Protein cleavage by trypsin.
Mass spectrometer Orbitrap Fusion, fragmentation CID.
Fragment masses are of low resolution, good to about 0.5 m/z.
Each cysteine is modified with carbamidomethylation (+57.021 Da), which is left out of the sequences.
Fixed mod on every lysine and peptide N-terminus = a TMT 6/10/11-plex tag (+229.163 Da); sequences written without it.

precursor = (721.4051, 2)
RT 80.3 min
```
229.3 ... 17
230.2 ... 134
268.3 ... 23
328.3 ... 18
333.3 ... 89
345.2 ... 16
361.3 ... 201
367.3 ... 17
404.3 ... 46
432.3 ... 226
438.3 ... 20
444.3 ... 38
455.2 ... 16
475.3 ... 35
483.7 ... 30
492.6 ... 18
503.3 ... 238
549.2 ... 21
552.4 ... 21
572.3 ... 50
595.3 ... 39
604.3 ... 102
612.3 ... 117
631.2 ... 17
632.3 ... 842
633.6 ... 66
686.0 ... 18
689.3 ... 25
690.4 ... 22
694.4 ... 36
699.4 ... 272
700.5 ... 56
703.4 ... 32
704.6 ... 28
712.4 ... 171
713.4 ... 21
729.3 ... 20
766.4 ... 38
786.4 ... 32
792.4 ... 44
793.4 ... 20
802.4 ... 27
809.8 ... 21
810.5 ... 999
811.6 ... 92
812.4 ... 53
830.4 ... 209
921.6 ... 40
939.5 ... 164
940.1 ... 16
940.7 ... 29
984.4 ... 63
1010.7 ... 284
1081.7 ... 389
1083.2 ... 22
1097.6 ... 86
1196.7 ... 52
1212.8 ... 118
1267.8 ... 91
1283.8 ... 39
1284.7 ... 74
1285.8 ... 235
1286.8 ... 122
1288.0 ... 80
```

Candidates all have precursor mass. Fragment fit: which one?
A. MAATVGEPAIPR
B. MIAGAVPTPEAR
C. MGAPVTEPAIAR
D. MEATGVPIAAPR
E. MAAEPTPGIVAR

E, peptide MAAEPTPGIVAR. The matched b and y ions number 9 for A, 4 for B, 7 for C, 3 for D and 17 for E.

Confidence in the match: near certain, 99%
Peak annotations: y3 +VAR (345.2), y6 +PGI (612.3), y8 +PT (810.5), y9 +E (939.5), y10 +A (1010.7), y11 +A (1081.7), b1 +M (361.3), b2 +A (432.3), b3 +A (503.3), b4 +E (632.3), b5 +P (729.3), b6 +T (830.4), b8 +PG (984.4), b9 +I (1097.6), b10 +V (1196.7), b11 +A (1267.8), y6-NH3 (595.3), y8-H2O (792.4), y9-H2O (921.6), a1 (333.3), a2 (404.3), a3 (475.3), a4 (604.3), a6 (802.4), precursor-H2O^2 (712.4), y8 13C (811.6)